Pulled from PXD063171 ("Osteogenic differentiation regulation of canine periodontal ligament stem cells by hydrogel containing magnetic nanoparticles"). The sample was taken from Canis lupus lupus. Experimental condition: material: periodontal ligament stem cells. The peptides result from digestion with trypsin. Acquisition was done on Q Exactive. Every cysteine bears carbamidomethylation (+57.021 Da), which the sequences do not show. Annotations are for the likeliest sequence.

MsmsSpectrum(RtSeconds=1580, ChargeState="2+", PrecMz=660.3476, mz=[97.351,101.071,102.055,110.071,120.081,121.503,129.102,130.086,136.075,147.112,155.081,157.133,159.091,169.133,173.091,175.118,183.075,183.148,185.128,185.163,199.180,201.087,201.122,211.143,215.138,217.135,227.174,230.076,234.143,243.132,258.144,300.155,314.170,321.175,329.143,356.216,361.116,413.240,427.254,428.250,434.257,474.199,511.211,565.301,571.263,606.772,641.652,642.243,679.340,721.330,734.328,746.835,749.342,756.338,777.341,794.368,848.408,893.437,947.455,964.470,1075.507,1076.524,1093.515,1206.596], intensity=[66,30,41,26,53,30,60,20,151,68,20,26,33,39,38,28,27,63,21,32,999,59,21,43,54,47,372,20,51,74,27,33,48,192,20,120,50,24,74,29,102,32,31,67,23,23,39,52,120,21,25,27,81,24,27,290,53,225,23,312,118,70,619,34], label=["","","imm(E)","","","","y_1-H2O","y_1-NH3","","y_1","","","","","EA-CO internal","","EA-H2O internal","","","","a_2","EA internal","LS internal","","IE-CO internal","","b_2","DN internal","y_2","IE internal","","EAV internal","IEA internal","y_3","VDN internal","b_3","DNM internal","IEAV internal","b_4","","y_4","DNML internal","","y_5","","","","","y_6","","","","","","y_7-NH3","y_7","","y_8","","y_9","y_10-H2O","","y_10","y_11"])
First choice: LIEAVDNMLSSK
Probability: 0.99
Molecular formula: C56H98N14O20S
Mass error: +0.3 ppm
Matched intensity: 78%
Cleavages seen: 11 of 11
Protein match: EH domain containing 4 (EHD4, A0A8C0SCG2)
Position in protein: 381-392
Organism: Canis lupus
Measured neutral mass: 1318.681 Da
Order not fixed by the main ion series: none